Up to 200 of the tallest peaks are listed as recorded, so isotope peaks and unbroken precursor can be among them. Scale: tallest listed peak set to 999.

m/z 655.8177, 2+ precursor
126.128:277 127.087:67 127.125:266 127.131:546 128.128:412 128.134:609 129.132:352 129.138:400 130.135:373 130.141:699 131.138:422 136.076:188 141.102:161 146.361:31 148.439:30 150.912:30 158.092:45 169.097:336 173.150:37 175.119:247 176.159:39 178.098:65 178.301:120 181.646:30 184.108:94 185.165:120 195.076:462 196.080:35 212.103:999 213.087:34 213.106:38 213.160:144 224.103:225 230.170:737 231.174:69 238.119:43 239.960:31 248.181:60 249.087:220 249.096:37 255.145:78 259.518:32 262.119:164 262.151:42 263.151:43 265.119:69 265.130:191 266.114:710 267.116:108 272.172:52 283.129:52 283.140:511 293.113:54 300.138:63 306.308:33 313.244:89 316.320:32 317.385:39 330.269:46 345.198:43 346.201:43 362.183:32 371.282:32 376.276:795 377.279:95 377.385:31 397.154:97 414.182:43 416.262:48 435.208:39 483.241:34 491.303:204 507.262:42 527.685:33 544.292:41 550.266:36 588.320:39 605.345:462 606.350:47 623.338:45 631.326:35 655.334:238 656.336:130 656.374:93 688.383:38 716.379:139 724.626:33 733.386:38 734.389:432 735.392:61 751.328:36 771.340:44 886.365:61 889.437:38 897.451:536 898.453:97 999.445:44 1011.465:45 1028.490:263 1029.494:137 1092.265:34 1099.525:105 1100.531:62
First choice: NPAMYENDK(tmt)
Posterior probability: 0.99
Mods: a TMT 6/10/11-plex tag on K9 | Calculated monoisotopic mass: 1309.6175 Da | Error: +2.5 ppm | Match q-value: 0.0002 | Neutral mass: 1309.621 Da
Annotated peaks: y1 at 376.276, y2 at 491.303, y3 at 605.345, y4 at 734.389, y5 at 897.451, y6 at 1028.490, y7 at 1099.525, y7^2 at 550.266, b2 at 212.103, b3 at 283.140, b4 at 414.182, y3-NH3 at 588.320, y4-H2O at 716.379, y6-NH3 at 1011.465, b2-NH3 at 195.076, b3-H2O at 265.130, b3-NH3 at 266.114, b4-NH3 at 397.154, a2 at 184.108, a3 at 255.145, internal PA-CO at 141.102, internal PA at 169.097, internal YE-CO at 265.119, internal YE at 293.113, internal PAM at 300.138, imm. Y at 136.076, cleaved tag at 230.170, reporter ion at 126.128, reporter ion at 127.125, reporter ion at 127.131, reporter ion at 128.128, reporter ion at 128.134, reporter ion at 129.132, reporter ion at 129.138, reporter ion at 130.135, reporter ion at 130.141, reporter ion at 131.138, b2-NH3+i at 196.080, b2+i at 213.106, cleaved tag+i at 231.174, b3-NH3+i at 267.116, y1+i at 377.279, y3+i at 606.350, y4+i at 735.392, y5+i at 898.453, y6+i at 1029.494, y7+i at 1100.531

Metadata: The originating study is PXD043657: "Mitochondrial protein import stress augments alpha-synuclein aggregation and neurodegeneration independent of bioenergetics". The sample originates from Mus musculus. Sample details: material: spinal cord, Triton X-100 insoluble fraction; extract: 0.5% Triton X-100 insoluble fraction. Proteins were proteolysed with trypsin. Acquisition was done on Orbitrap Fusion Lumos.